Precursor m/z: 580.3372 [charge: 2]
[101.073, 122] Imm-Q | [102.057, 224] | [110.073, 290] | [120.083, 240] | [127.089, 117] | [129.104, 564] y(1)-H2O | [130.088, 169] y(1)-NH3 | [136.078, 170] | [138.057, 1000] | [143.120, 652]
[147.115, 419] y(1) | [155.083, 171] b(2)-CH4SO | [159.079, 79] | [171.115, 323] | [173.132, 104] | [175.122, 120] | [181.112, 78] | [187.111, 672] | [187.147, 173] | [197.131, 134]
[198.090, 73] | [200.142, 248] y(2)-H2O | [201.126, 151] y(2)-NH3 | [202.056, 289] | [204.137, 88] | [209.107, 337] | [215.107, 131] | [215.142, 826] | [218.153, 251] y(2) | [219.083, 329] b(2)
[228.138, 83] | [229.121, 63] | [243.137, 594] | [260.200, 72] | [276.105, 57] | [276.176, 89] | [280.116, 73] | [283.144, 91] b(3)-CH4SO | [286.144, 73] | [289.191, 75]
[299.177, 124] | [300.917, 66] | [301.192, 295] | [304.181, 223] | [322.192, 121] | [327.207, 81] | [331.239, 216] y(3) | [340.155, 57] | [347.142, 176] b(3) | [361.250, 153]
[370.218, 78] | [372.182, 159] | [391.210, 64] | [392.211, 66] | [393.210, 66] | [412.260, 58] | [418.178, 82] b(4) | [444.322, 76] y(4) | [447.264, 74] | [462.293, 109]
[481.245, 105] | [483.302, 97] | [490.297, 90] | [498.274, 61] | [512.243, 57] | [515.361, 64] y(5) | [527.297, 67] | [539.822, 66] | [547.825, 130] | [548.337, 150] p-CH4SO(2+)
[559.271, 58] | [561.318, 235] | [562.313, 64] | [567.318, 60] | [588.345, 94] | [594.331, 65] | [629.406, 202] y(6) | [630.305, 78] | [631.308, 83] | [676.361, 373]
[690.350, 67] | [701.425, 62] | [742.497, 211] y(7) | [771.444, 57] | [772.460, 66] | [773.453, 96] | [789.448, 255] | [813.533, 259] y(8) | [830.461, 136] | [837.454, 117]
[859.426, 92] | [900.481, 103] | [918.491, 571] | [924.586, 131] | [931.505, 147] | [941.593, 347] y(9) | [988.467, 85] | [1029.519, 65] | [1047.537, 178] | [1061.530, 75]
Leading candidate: AM[Oxidation]QAINAILAK
Match probability: 99%
Calculated mass: 1158.6431 Da
Mass error: +14.4 ppm
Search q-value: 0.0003
Residues the ladder does not order: A1-M2

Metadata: Sample conditions: material: bacterial cells; medium: meat simulation medium; time: exponential growth phase. The protein sample was treated with trypsin for digestion. Peptides were fragmented with HCD and the spectra were recorded on Q Exactive HF-X.